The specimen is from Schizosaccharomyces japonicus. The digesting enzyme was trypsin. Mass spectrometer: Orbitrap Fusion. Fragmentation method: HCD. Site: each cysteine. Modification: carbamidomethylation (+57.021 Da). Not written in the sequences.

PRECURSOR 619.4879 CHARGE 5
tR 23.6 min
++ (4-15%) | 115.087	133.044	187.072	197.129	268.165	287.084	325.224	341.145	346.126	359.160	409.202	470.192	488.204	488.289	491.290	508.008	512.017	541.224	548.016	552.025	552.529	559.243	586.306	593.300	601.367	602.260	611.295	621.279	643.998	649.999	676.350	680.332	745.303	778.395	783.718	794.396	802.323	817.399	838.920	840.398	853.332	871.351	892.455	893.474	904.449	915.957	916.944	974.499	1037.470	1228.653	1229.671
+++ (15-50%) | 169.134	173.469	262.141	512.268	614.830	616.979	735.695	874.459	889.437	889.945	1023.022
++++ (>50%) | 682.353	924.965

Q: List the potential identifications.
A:
- AASEQ[+0.9840]AGEGSCPVATSSHHPEKPTSVLDDK, probability 0.98

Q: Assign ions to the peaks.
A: 262.141 -> y2, 676.350 -> y6, 874.459 -> y8, 1228.653 -> y11, 614.830 -> y11++, 838.920 -> y15++, 889.437 -> y16++, 593.300 -> y16+++, 924.965 -> y17++, 616.979 -> y17+++, 974.499 -> y18++, 649.999 -> y18+++, 1023.022 -> y19++, 682.353 -> y19+++, 735.695 -> y20+++, 783.718 -> y22+++, 359.160 -> b4, 488.204 -> b5, 559.243 -> b6, 745.303 -> b8, 802.323 -> b9, 915.957 -> y17-H2O++, 341.145 -> b4-H2O, 470.192 -> b5-H2O, 541.224 -> b6-H2O, 871.351 -> b10-H2O, 115.087 -> a2, 169.134 -> int PV-CO, 187.072 -> int GE, 197.129 -> int PV, 346.126 -> int SEQ[+0.9840], 133.044 -> imm C(cam), 889.945 -> y16++ isotope

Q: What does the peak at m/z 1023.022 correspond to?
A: The peak at m/z 1023.022 comes from y19++, that is, the last 19 residues (PVATSSHHPEKPTSVLDDK), charge 2+.

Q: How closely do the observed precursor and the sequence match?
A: m/z calculated: 619.4871. Resulting error: +1.2 ppm.

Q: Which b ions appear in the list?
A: b4, b5, b6, b8 and b9.

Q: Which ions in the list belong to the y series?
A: y2, y6, y8, y11, y15, y16, y17, y18, y19, y20 and y22.